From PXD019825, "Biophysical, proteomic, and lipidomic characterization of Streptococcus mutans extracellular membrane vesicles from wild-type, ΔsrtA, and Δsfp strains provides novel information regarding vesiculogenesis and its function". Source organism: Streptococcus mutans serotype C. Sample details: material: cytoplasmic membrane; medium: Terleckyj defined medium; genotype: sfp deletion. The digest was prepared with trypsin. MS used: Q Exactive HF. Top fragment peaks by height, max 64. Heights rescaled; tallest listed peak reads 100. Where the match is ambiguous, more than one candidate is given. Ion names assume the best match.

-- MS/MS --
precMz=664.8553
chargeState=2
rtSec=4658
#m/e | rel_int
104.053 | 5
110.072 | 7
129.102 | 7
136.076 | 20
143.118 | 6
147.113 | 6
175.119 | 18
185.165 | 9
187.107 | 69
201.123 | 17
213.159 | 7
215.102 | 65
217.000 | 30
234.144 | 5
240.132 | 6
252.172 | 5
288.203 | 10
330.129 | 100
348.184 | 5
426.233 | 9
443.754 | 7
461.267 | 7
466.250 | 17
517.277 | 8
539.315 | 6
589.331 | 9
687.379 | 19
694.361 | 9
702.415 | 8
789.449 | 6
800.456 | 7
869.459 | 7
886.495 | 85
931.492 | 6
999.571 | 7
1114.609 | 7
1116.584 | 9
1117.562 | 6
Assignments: 147.113 -> y(1) +K | 234.144 -> y(2) +S | 348.184 -> y(3) +N | 461.267 -> y(4) +L | 589.331 -> y(5) +Q | 702.415 -> y(6) +L | 789.449 -> y(7) +S | 886.495 -> y(8) +P | 443.754 -> y(8)^2+ | 999.571 -> y(9) +L | 1114.609 -> y(10) +D | 215.102 -> b(2) +DV | 330.129 -> b(3) +D | 129.102 -> y(1)-H2O | 869.459 -> y(8)-NH3 | 187.107 -> a(2) | 201.123 -> SL internal | 426.233 -> PSLQ internal | 539.315 -> PSLQL internal
Peptide: DVDLPSLQLNSK
Probability: 0.99
Modified residues: none
Elemental formula: C57H97N15O21
Calculated mass: 1327.6983 Da
Mass error: -1.7 ppm
Cleavages seen: 10 of 11
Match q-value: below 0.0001
Taxon: Streptococcus mutans
Measured neutral mass: 1327.696 Da
Residues the ladder does not order: D1-V2